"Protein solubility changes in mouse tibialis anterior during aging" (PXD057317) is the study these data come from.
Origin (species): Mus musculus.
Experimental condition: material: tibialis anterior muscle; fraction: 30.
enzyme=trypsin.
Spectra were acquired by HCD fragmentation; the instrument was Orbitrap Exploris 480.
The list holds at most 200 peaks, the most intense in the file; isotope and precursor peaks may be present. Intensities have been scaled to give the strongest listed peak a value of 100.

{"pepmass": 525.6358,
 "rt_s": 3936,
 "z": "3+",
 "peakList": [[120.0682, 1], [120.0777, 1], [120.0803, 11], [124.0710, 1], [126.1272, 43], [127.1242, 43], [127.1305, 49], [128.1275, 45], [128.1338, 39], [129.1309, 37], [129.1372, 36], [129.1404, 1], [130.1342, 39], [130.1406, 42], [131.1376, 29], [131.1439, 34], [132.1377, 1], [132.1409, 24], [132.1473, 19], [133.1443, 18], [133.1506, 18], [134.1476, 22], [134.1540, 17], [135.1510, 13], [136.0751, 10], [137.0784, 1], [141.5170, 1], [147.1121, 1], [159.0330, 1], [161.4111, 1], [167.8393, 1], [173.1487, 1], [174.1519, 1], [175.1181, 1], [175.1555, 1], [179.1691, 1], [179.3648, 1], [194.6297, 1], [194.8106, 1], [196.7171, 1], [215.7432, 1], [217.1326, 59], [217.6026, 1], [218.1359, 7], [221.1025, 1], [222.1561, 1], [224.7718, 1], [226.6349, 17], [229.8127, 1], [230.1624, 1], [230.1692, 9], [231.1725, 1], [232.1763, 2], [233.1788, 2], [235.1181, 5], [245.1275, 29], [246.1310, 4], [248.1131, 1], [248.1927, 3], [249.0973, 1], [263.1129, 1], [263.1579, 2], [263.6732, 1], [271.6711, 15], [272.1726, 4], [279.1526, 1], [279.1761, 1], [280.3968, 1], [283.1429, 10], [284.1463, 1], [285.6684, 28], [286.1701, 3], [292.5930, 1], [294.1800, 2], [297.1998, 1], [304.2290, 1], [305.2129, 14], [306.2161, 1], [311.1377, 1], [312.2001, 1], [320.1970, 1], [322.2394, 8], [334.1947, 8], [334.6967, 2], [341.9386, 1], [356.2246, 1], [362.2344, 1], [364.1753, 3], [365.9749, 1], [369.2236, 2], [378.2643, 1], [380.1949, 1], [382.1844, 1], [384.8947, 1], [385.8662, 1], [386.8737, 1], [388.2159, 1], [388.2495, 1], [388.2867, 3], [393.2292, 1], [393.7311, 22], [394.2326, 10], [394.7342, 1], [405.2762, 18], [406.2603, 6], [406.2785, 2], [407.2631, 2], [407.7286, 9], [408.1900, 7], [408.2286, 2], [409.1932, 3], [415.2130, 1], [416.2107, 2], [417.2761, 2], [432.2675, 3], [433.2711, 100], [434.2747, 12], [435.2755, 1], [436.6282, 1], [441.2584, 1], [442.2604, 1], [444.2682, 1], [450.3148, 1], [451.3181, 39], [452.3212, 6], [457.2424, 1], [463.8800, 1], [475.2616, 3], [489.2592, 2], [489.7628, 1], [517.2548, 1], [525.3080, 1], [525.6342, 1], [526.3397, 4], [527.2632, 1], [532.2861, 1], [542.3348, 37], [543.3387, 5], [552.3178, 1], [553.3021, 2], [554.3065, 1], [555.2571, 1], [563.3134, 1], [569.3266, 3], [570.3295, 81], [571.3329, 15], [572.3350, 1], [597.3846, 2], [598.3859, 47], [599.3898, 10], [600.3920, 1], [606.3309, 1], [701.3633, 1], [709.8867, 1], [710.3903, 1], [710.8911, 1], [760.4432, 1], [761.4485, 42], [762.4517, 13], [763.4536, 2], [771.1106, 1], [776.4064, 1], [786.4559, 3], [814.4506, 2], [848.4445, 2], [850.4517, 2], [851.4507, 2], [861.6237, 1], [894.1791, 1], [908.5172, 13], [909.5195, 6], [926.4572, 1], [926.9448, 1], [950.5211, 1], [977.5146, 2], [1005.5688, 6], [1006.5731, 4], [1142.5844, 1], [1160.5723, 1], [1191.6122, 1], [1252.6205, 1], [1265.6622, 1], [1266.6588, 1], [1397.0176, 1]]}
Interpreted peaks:
  451.3181 y1
  598.3859 y2
  761.4485 y3
  908.5172 y4
  1005.5688 y5
  433.2711 b1
  570.3295 b2
  285.6684 b2^2+
  334.1947 b3^2+
  814.4506 b4
  407.7286 b4^2+
  977.5146 b5
  489.2592 b5^2+
  552.3178 b2-18
  553.3021 b2-17
  405.2762 a1
  542.3348 a2
  786.4559 a4
  525.6342 p^3+
  217.1326 int PF-28
  235.1181 int HP
  245.1275 int PF
  283.1429 int FY-28
  311.1377 int FY
  382.1844 int HPF
  408.1900 int PFY
  555.2571 int PFYF
  120.0803 imm F
  136.0751 imm Y
  305.2129 whole tag
  126.1272 reporter
  127.1242 reporter
  127.1305 reporter
  128.1275 reporter
  128.1338 reporter
  129.1309 reporter
  129.1372 reporter
  129.1404 reporter
  130.1342 reporter
  130.1406 reporter
  131.1376 reporter
  131.1439 reporter
  132.1377 reporter
  132.1409 reporter
  132.1473 reporter
  133.1443 reporter
  133.1506 reporter
  134.1476 reporter
  134.1540 reporter
  135.1510 reporter
  137.0784 imm Y isotope
  218.1359 int PF-28 isotope
  246.1310 int PF isotope
  284.1463 int FY-28 isotope
  286.1701 b2^2+ isotope
  306.2161 whole tag isotope
  334.6967 b3^2+ isotope
  406.2785 a1 isotope
  408.2286 b4^2+ isotope
  409.1932 int PFY isotope
  434.2747 b1 isotope
  435.2755 b1 2nd isotope
  452.3212 y1 isotope
  489.7628 b5^2+ isotope
  543.3387 a2 isotope
  554.3065 b2-17 isotope
  571.3329 b2 isotope
  572.3350 b2 2nd isotope
  599.3898 y2 isotope
  600.3920 y2 2nd isotope
  762.4517 y3 isotope
  763.4536 y3 2nd isotope
  909.5195 y4 isotope
  1006.5731 y5 isotope
Best candidate: (tmtpro)-QHPFYFK(tmtpro) [99%]
Elemental formula: C65[13C]14H113N13[15N]4O16; Share of listed intensity explained: 86%; Protein match: N-alpha-acetyltransferase 15, NatA auxiliary subunit (Naa15, Q80UM3); Location: 550-556; Protein's organism: Mus musculus; Precursor neutral mass: 1573.886 Da; Order not shown by the fragments: none